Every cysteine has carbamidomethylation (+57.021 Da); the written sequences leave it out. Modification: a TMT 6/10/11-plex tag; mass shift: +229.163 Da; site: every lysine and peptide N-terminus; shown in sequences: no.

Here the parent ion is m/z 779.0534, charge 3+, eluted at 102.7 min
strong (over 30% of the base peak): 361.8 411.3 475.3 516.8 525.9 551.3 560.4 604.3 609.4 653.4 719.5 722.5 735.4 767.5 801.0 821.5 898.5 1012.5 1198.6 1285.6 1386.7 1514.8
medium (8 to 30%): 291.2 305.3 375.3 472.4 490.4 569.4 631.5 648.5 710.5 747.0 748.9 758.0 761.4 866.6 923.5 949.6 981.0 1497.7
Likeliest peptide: NQHLVQTSWNYMNDSLR
How sure: 99%
Theoretical neutral mass: 2334.1378 Da
Precursor mass error: +0.2 ppm
Share of listed intensity explained: 81%
Cleavages seen: 13 of 16
Organism: Homo sapiens
Measured neutral mass: 2334.138 Da
Peak labels: 1012.5 y8; 475.3 b6²⁺; 719.5 b10²⁺; 1198.6 y9; 361.8 b4²⁺; 898.5 y7; 801.0 b11²⁺; 735.4 y6; 821.5 b5; 411.3 b5²⁺; 1285.6 y10; 560.4 b8-H2O²⁺; 609.4 b3; 1386.7 y11; 653.4 b9-H2O²⁺; 722.5 b4; 604.3 y5; 1514.8 y12; 525.9 b7²⁺; 305.3 b3²⁺; 569.4 b8²⁺; 981.0 b14²⁺; 472.4 b2; 748.9 y12-H2O²⁺; 866.6 b12²⁺; 710.5 b10-H2O²⁺; 758.0 y12²⁺; 949.6 b6; 375.3 y3; 923.5 b13²⁺ or y15-H2O²⁺; 490.4 y4; 1497.7 y12-NH3

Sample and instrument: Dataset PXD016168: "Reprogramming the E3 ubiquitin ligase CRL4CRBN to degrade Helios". Biological source: Homo sapiens. The sample: run type: fraction series; strain: Jurkat; material: cells; health: T-cell acute lymphoblastic leukemia cell line; time: 4 hours; tmt channels: vehicle (DMSO) x3, ALV1 1 µM, ALV2 1 µM; fraction: 11. Proteolytic enzyme: trypsin. Acquired on Orbitrap Fusion Lumos with CID. Fragment m/z values are accurate only to about 0.5.